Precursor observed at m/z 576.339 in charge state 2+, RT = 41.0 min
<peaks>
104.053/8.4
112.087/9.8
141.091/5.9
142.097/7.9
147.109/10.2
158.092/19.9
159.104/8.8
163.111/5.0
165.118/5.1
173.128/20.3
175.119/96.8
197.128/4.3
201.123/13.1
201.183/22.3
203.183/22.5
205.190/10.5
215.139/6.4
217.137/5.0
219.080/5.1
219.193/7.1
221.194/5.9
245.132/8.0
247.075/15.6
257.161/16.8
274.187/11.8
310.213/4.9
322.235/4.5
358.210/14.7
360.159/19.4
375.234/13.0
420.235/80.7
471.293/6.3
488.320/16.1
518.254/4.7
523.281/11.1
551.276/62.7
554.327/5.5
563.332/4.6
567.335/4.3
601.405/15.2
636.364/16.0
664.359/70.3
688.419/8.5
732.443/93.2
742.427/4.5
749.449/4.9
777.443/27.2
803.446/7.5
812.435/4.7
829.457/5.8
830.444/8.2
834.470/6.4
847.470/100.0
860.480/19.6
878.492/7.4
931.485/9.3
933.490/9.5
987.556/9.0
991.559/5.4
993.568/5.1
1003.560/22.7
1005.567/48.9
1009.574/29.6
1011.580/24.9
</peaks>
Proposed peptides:
  [iTRAQ8plex]-DMLLTVR (almost certain, 99%)
Mods: an iTRAQ 8-plex tag on the N-terminus
Formula: C43[13C]7H90N13[15N]O14S
Calculated monoisotopic mass: 1150.6687 Da
Share of listed intensity explained: 58%
Bond coverage: 6 of 6
Precursor neutral mass: 1150.663 Da
Order not fixed by the main ion series: none
Fragment matches: immonium M at 104.053; immonium R-NH3 at 112.087; y1-NH3 at 158.092; internal TV-CO at 173.128; y1 at 175.119; internal LT-H2O at 197.128; internal TV at 201.123; internal LT at 215.139; internal ML-CO at 217.137; internal ML at 245.132; y2-NH3 at 257.161; y2 at 274.187; y3-NH3 at 358.210; y3 at 375.234; b1 at 420.235; y4-NH3 at 471.293; y4 at 488.320; a2 at 523.281; b2 at 551.276; parent-H2O^2+ at 567.335; y5 at 601.405; a3 at 636.364; b3 at 664.359; y6 at 732.443; a4 at 749.449; b4 at 777.443; b5-H2O at 860.480; b5 at 878.492

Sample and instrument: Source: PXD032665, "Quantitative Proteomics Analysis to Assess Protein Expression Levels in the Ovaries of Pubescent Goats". Sample organism: Capra hircus. Digestion: trypsin. Instrument for these spectra: Q Exactive HF.